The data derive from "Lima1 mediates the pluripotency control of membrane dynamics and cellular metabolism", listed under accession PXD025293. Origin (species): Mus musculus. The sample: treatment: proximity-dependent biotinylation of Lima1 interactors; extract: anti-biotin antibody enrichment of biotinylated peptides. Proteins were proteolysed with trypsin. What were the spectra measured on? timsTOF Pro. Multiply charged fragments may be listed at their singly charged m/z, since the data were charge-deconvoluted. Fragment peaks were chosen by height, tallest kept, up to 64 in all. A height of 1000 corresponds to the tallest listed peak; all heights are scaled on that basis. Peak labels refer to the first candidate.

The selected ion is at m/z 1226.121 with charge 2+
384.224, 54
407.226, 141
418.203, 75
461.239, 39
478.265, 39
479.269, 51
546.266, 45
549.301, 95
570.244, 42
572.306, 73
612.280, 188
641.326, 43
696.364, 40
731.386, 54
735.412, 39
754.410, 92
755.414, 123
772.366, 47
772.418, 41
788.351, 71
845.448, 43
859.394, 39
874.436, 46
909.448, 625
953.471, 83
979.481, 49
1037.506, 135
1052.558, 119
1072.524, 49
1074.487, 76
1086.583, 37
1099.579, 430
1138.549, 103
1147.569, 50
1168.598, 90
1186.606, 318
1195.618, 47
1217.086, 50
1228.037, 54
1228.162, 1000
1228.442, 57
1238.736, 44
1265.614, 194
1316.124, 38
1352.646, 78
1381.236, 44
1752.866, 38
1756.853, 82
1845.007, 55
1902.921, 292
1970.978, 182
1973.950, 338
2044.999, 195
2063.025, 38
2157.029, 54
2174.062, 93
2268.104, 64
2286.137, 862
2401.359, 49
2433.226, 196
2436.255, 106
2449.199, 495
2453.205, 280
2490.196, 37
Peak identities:
y3 +QIF 407.226
y4 +A 478.265
y5 +A 549.301
y6 +F 696.364
y12 1265.614
y13 +S 1352.646
b8 772.366
b11 +TIL 1099.579
b12 +S 1186.606
b19 1902.921
b20 +A 1973.950
b21 +A 2044.999
b23 +QI 2286.137
y4-NH3 461.239
b12-H2O 1168.598
int. AAQI 384.224
Leading candidate: LPSGIGC(cam)STILSPEGSAQFAAQIF
Certainty: 0.90
Modifications: carbamidomethylation on C7; Monoisotopic mass: 2450.2152 Da; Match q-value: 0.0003; From protein: Bifunctional phosphoribosylaminoimidazole carboxylase/phosphoribosylaminoimidazole succinocarboxamide synthetase (Paics, Q9DCL9); Species: Mus musculus; Order not shown by the fragments: L1-S8, T9-L11, P13-Q18, Q22-I23